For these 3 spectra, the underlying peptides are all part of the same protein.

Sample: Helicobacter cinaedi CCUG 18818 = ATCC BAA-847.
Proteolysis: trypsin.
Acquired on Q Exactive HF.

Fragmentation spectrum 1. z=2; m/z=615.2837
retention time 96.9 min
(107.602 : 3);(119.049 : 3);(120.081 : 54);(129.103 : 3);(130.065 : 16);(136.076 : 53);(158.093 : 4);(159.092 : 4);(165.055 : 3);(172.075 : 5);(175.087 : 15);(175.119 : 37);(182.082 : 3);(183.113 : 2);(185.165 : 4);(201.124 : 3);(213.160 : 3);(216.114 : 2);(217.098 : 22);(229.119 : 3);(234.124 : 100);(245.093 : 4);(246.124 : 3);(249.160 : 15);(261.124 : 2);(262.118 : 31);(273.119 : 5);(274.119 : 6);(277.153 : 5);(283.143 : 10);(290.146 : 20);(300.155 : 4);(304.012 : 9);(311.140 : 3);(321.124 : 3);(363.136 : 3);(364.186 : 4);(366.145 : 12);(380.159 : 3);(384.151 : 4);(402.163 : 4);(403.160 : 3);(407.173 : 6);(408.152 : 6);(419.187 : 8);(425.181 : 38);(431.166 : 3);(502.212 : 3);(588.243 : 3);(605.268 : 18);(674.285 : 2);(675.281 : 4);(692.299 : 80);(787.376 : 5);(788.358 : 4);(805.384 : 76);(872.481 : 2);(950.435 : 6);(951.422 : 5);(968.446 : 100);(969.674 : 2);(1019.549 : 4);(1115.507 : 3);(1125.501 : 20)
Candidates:
* NFYLSWEDR (very strong, 99%)
Peak annotations: 175.119 = y1, 290.146 = y2, 419.187 = y3, 605.268 = y4, 692.299 = y5, 805.384 = y6, 968.446 = y7, 1115.507 = y8, 262.118 = b2, 425.181 = b3, 158.093 = y1-NH3, 273.119 = y2-NH3, 402.163 = y3-NH3, 588.243 = y4-NH3, 674.285 = y5-H2O, 787.376 = y6-H2O, 788.358 = y6-NH3, 950.435 = y7-H2O, 951.422 = y7-NH3, 245.093 = b2-NH3, 407.173 = b3-H2O, 408.152 = b3-NH3, 234.124 = a2, 183.113 = LS-H2O internal, 201.124 = LS internal, 246.124 = SW-CO internal, 249.160 = YL-CO internal, 274.119 = SW internal, 277.153 = YL internal, 283.143 = FY-CO internal, 311.140 = FY internal, 364.186 = YLS internal, 403.160 = SWE internal, 120.081 = immonium F, 136.076 = immonium Y, 159.092 = immonium W

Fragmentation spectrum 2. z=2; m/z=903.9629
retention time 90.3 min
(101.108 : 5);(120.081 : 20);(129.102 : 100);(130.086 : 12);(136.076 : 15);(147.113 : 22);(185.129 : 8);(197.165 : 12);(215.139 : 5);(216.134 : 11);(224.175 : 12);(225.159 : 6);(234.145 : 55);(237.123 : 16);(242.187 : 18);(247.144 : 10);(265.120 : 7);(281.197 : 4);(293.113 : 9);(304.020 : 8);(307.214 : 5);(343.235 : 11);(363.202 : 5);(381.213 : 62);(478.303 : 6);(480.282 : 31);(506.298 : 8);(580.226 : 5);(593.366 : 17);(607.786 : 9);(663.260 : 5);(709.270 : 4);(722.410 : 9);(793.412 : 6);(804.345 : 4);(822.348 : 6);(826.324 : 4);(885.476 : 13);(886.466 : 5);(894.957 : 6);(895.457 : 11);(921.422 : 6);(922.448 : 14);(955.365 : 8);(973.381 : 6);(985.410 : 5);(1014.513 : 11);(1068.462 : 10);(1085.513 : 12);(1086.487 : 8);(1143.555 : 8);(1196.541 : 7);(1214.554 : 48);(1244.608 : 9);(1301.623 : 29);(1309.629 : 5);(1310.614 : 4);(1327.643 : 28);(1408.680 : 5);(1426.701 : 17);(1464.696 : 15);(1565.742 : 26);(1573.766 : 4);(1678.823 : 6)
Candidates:
* KLTYGTEEYEIVFSK (very strong, 99%)
Peak annotations: 147.113 = y1, 234.145 = y2, 381.213 = y3, 480.282 = y4, 593.366 = y5, 722.410 = y6, 885.476 = y7, 1014.513 = y8, 1143.555 = y9, 1244.608 = y10, 1301.623 = y11, 1464.696 = y12, 1565.742 = y13, 1678.823 = y14, 242.187 = b2, 343.235 = b3, 506.298 = b4, 793.412 = b7, 922.448 = b8, 1085.513 = b9, 1214.554 = b10, 607.786 = b10 2+, 1327.643 = b11, 1426.701 = b12, 1573.766 = b13, 129.102 = y1-H2O, 130.086 = y1-NH3, 216.134 = y2-H2O, 363.202 = y3-H2O, 224.175 = b2-H2O, 225.159 = b2-NH3, 1196.541 = b10-H2O, 1309.629 = b11-H2O, 1310.614 = b11-NH3, 1408.680 = b12-H2O, 101.108 = a1, 478.303 = a4, 894.957 = parent-H2O 2+, 895.457 = parent-NH3 2+, 215.139 = LT internal, 237.123 = TY-CO internal, 247.144 = VF internal, 265.120 = TY internal, 293.113 = EY internal, 120.081 = immonium F, 136.076 = immonium Y

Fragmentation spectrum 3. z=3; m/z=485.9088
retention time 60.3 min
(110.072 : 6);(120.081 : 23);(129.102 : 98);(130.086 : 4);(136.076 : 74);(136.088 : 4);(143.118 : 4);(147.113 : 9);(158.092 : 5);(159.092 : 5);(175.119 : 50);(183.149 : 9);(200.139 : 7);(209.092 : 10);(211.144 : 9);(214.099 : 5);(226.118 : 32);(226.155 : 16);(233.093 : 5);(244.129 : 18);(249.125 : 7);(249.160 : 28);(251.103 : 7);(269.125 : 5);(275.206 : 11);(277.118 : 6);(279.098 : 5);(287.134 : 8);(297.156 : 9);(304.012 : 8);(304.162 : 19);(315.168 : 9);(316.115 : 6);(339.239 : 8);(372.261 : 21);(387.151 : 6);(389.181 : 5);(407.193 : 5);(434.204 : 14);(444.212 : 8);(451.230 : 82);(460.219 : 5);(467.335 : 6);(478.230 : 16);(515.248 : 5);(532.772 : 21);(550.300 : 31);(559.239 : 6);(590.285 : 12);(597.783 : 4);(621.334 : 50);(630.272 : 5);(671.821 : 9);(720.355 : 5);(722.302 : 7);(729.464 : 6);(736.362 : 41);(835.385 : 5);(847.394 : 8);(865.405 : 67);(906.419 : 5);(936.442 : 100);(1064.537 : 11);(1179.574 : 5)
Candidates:
* IYDKAEDAVFER (very strong, 99%)
Peak annotations: 175.119 = y1, 304.162 = y2, 451.230 = y3, 226.118 = y3 2+, 550.300 = y4, 621.334 = y5, 736.362 = y6, 865.405 = y7, 936.442 = y8, 1064.537 = y9, 532.772 = y9 2+, 1179.574 = y10, 590.285 = y10 2+, 671.821 = y11 2+, 720.355 = b6, 835.385 = b7, 906.419 = b8, 158.092 = y1-NH3, 287.134 = y2-NH3, 434.204 = y3-NH3, 847.394 = y7-H2O, 249.160 = a2, 200.139 = KA internal, 244.129 = DK internal, 249.125 = FE-CO internal, 251.103 = YD-CO internal, 277.118 = FE internal, 279.098 = YD internal, 315.168 = DKA internal, 316.115 = AED internal, 387.151 = AEDA internal, 407.193 = YDK internal, 444.212 = DKAE internal, 478.230 = YDKA internal, 120.081 = immonium F, 136.076 = immonium Y

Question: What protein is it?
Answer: Competence/damage-inducible domain-containing protein (HCBAA847_2010, A0AAI8MP95).

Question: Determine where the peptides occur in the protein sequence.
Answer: NFYLSWEDR (90-98), IYDKAEDAVFER (139-150), KLTYGTEEYEIVFSK (157-171).

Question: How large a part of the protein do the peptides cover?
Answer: 36 of its 183 residues (20%).